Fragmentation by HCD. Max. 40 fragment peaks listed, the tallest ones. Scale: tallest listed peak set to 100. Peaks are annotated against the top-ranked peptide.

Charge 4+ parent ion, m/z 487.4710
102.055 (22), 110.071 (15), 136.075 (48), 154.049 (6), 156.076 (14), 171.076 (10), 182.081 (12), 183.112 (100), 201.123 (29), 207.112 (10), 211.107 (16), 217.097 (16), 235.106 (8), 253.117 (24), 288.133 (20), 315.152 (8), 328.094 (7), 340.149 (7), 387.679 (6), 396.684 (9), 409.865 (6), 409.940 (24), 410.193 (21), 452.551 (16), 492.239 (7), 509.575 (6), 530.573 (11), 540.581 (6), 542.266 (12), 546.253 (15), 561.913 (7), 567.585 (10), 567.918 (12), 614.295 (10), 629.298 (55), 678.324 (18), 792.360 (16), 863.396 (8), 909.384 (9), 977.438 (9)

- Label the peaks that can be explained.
  y1 156.076 | y4 542.266 | y5 629.298 | y5^2 315.152 | y6 792.360 | y6^2 396.684 | y7 863.396 | y8 977.438 | y10^2 614.295 | y10^3 409.865 | y12^2 678.324 | y12^3 452.551 | y14^3 530.573 | y6-H2O^2 387.679 | b2-H2O 211.107 | b3-H2O 340.149 | a1 102.055 | a2 201.123 | int(AY-CO) 207.112 | int(AY) 235.106 | immonium H 110.071 | immonium Y 136.075

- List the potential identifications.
  EVESM(ox)GAHLNAYSTREH (0.99)

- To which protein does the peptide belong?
  Cytochrome b-c1 complex subunit 1, mitochondrial (UQCRC1, P31930), residues 112 to 128.

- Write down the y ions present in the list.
  y1, y4, y5, y6, y7, y8, y10, y12 and y14.

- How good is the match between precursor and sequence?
  With a calculated m/z of 487.4720, the error comes to -2.0 ppm.

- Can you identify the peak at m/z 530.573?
  m/z 530.573, ion y14^3, the last 14 residues (SMGAHLNAYSTREH), charge 3+.